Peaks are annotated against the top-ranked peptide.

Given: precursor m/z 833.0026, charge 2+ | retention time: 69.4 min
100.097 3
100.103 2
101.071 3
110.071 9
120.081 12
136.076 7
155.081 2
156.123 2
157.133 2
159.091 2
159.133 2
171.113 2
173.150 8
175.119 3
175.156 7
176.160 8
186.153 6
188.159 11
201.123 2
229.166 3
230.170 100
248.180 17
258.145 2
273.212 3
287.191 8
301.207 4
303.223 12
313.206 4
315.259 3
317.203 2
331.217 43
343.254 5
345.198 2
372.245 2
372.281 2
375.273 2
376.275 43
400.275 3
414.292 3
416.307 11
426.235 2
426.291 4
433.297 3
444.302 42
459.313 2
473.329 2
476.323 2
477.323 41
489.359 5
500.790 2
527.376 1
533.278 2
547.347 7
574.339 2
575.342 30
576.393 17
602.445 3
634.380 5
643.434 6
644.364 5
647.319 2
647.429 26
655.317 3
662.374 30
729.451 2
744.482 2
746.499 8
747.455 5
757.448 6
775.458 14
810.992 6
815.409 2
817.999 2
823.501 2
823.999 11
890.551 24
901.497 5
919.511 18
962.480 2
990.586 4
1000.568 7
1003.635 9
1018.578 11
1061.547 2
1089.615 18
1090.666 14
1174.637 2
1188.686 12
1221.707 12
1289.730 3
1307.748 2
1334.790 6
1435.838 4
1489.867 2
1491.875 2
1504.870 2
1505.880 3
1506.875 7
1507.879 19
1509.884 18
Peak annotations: [(376.275, "y1 +K[TMT6plex]"), (477.323, "y2 +T"), (576.393, "y3 +V"), (647.429, "y4 +A"), (746.499, "y5 +V"), (890.551, "y7 +GS"), (1003.635, "y8 +L"), (1090.666, "y9 +S"), (1221.707, "y10 +M"), (1334.790, "y11 +L"), (331.217, "b1 +[TMT6plex]-T"), (444.302, "b2 +L"), (575.342, "b3 +M"), (662.374, "b4 +S"), (775.458, "b5 +L"), (919.511, "b7 +GS"), (1018.578, "b8 +V"), (1089.615, "b9 +A"), (1188.686, "b10 +V"), (1289.730, "b11 +T"), (459.313, "y2-H2O"), (426.291, "b2-H2O"), (644.364, "b4-H2O"), (757.448, "b5-H2O"), (901.497, "b7-H2O"), (1000.568, "b8-H2O"), (303.223, "a1"), (416.307, "a2"), (547.347, "a3"), (634.380, "a4"), (990.586, "a8"), (823.999, "parent-H2O++"), (171.113, "int(LG)"), (201.123, "int(SL)"), (258.145, "int(SLG)"), (230.170, "whole tag")]
Candidate: [TMT6plex]-TLMSLGSVAVTK[TMT6plex]
Certainty: almost certain, 99%
Also possible: n/a
Mods: a TMT 6/10/11-plex tag on the N-terminus and a TMT 6/10/11-plex tag on K12; Monoisotopic mass: 1663.9948 Da; Matched intensity: 69%; Cleavages seen: 10 of 11; Protein: Transgelin (TAGLN, A0A669BAB9); Organism: Oreochromis niloticus; Observed mass: 1663.991 Da; Residues the ladder does not order: G6-S7
Another precursor seems to contribute: [TMT6plex]-AAAENEFVLLK[TMT6plex] (2+, m/z 831.99): b2 372.245, y2 489.359, y3 602.445, b6 815.409, b7 962.480, b8 1061.547, b9 1174.637

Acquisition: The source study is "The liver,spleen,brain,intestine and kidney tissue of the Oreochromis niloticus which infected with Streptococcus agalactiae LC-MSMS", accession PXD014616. In terms of species, the sample is from Oreochromis niloticus niloticus. Enzyme: trypsin. Spectra were recorded on Q Exactive using HCD fragmentation.